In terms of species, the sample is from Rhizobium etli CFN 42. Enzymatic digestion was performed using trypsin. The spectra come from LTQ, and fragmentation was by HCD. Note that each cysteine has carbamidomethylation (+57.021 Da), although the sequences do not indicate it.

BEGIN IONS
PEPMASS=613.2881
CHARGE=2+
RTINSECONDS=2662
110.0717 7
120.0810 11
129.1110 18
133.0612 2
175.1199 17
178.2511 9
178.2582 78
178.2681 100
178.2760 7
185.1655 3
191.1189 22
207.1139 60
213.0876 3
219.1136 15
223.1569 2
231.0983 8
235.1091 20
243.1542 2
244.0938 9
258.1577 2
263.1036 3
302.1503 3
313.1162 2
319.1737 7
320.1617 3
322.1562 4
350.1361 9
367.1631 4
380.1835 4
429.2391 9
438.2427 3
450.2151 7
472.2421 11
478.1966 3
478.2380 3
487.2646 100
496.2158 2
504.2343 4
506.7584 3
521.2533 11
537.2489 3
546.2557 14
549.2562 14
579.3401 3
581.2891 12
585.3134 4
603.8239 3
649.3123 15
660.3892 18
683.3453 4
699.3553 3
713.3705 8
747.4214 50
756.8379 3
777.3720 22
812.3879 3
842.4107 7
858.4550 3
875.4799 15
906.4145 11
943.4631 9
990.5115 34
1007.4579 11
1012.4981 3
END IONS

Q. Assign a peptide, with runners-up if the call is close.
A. AFTEQQAQM[+15.9949]R
Conf.: near certain
Close rivals: -

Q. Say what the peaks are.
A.
a2	191.1189
y6	777.3720
y1	175.1199
y5	649.3123
b2	219.1136
prec-64^2	581.2891
y7	906.4145
y8	1007.4579
immonium F	120.0810
y4	521.2533
y8-64	943.4631
y6-64	713.3705
y3	450.2151
y7-64	842.4107
y2	322.1562
y8^2	504.2343
y5-64	585.3134
b3-18	302.1503
b3	320.1617
y2-64	258.1577